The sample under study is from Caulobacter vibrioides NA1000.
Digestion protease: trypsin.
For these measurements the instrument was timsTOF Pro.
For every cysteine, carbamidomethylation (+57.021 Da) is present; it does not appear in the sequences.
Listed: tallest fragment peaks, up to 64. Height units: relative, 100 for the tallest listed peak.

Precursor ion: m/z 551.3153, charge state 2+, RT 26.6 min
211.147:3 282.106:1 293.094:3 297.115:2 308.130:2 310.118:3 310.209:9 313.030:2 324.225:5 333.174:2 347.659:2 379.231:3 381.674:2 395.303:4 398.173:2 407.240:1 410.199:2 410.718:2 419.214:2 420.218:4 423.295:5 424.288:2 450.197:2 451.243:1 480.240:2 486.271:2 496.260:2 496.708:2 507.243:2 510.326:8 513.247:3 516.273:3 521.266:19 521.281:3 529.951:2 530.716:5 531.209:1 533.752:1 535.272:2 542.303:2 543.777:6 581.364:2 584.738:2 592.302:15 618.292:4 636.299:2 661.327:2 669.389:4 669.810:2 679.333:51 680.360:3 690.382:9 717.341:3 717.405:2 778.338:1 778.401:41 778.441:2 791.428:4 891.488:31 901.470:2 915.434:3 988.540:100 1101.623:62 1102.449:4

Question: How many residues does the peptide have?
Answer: A total of 11 residues.

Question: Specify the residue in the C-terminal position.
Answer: Residue: arginine (R).

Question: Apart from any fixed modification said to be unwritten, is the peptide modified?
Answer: None.

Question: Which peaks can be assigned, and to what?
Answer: {"420.218": "y4", "521.266": "y5", "592.302": "y6", "679.333": "y7", "778.401": "y8", "891.488": "y9", "988.540": "y10", "324.225": "b3", "423.295": "b4", "510.326": "b5", "581.364": "b6", "661.327": "y7-H2O", "395.303": "a4", "1101.623": "prec", "310.209": "PLV internal"}

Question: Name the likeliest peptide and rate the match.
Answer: IPLVSATGSTR, 99%

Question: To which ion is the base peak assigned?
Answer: m/z 988.540 corresponds to y10, i.e. the last 10 residues (PLVSATGSTR), charge 1+.